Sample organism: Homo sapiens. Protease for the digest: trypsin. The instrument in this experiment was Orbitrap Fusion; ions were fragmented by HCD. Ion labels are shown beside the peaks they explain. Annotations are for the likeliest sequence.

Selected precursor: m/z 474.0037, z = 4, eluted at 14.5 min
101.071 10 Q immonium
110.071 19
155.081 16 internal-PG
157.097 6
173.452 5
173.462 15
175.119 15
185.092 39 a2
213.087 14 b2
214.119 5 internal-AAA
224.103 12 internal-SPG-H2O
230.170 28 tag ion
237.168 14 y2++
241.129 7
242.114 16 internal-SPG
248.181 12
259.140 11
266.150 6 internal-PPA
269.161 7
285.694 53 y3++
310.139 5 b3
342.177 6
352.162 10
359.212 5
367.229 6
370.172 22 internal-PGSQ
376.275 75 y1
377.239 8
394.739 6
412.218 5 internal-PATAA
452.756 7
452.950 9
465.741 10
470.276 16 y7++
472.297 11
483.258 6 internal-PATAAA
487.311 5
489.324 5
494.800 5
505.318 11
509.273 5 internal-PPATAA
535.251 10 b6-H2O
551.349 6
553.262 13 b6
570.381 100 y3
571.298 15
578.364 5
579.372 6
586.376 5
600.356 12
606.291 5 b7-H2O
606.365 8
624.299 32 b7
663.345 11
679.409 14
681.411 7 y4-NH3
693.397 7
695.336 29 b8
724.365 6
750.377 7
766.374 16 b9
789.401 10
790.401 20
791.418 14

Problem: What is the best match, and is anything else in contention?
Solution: DPPATAAAATSPGSQPPK[+229.1629], 99%

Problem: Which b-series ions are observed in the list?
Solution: b2, b3, b6, b7, b8 and b9.

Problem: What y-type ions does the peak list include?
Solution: y1, y2, y3 and y7.